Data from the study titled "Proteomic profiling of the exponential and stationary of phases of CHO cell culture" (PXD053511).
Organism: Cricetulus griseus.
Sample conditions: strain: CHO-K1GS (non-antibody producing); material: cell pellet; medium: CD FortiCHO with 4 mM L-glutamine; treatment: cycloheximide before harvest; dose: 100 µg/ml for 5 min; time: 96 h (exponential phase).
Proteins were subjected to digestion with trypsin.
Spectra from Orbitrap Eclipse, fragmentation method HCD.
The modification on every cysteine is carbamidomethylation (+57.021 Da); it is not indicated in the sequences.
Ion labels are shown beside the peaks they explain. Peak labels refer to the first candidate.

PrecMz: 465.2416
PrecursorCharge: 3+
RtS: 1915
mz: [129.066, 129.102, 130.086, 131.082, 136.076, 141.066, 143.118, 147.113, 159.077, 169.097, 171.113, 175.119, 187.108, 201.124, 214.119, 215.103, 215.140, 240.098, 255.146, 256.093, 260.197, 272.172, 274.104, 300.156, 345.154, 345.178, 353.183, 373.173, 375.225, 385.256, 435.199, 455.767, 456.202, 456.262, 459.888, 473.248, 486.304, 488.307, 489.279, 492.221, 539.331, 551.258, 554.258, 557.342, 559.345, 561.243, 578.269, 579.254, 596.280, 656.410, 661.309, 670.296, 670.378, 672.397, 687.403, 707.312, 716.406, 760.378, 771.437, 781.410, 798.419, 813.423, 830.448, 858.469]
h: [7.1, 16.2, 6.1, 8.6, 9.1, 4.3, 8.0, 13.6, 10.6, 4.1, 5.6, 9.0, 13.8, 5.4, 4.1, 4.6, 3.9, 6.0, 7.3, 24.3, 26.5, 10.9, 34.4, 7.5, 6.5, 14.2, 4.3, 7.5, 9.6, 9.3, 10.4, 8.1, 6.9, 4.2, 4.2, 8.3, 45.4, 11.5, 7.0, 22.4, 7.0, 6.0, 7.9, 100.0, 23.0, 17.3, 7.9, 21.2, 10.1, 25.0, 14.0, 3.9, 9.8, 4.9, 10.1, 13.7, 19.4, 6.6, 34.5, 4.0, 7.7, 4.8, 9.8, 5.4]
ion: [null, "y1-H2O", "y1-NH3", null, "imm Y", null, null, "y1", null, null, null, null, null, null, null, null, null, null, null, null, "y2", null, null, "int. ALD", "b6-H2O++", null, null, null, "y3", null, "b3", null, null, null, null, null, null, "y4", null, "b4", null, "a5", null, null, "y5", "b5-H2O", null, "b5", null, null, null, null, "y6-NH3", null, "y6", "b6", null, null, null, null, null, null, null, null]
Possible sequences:
#1 RYDGSQQALDLK (high)
PTMs: none; Molecular formula: C59H96N18O21; Calculated mass: 1392.6997 Da; Mass error: +2.3 ppm; Intensity explained: 30%; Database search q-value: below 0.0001; Order taken from the database: R1-D3
Further peaks fit a co-eluting peptide: ASDVATLPR, charge 2, m/z 465.26; its peaks: 159.077 = b2, 175.119 = y1, 272.172 = y2, 274.104 = b3, 373.173 = b4, 385.256 = y3, 486.304 = y4, 557.342 = y5, 656.410 = y6, 771.437 = y7, 858.469 = y8